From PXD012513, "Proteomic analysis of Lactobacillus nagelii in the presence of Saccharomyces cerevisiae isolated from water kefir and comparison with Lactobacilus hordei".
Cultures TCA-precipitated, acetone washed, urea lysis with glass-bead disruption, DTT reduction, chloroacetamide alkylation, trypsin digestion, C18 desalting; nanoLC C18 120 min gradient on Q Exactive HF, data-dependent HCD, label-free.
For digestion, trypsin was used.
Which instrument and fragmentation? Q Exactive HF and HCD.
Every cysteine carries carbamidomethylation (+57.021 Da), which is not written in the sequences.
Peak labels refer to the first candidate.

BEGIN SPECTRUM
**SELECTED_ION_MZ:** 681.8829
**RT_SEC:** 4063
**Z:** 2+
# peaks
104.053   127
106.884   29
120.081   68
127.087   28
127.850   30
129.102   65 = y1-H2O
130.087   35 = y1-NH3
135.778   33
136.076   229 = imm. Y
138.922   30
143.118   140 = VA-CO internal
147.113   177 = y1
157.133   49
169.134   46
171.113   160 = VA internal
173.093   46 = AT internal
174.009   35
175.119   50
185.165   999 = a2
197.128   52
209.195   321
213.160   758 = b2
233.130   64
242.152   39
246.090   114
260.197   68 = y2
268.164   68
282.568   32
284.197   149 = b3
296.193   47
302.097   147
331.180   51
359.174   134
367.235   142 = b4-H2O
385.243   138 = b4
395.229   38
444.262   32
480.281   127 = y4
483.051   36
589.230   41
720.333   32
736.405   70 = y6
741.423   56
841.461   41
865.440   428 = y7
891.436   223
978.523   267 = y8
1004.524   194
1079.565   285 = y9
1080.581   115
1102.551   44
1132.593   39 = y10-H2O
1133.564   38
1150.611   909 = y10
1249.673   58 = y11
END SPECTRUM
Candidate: IVATLEQQGYLK (near certain)
Formula: C62H103N15O19
Calculated monoisotopic mass: 1361.7555 Da
Precursor error: -3.1 ppm
Intensity explained: 68%
Bonds covered: 9 of 11
Protein: Uncharacterized protein (BSQ49_01030, A0A3Q8C8F1)
Location: 142-153
Observed mass: 1361.751 Da
Order not fixed by the main ion series: G9-Y10
Apparently also in the isolation window: GGMILTNDETLAK [z=2] - 246.090 b3, 359.174 b4, 891.436 y8, 1004.524 y9